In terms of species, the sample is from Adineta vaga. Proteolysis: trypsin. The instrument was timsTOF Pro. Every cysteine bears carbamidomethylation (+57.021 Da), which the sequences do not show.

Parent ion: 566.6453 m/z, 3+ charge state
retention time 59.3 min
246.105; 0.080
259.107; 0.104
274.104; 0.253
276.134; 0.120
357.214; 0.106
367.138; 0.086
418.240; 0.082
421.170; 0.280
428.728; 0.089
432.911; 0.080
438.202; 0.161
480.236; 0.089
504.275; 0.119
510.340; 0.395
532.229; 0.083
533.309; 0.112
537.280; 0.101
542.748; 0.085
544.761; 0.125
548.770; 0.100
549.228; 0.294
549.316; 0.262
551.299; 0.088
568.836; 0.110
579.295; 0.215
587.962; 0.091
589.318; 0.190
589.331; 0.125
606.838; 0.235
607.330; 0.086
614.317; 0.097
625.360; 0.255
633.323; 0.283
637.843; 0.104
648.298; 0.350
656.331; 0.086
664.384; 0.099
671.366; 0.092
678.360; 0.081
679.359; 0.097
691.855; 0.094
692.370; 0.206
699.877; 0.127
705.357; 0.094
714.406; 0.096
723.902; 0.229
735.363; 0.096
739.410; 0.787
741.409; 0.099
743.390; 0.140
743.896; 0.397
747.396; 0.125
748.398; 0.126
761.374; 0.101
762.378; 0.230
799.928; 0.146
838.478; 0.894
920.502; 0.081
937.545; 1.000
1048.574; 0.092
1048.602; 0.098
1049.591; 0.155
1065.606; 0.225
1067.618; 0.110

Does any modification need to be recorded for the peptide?
None to report.

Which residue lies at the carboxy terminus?
Lysine, symbol K.

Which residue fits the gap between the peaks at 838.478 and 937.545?
The step is 99.067; valine (V) has residue mass 99.068 and matches it.

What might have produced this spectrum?
VLSGEFQVVNDHLLK [near certain]

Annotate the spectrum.
  510.340 y4
  625.360 y5
  739.410 y6
  838.478 y7
  937.545 y8
  1065.606 y9
  533.309 y9++
  606.838 y10++
  671.366 y11++
  699.877 y12++
  743.390 y13++
  799.928 y14++
  357.214 b4
  633.323 b6
  761.374 b7
  1048.574 y9-NH3
  274.104 int SGE
  276.134 int FQ
  367.138 int NDH
  421.170 int SGEF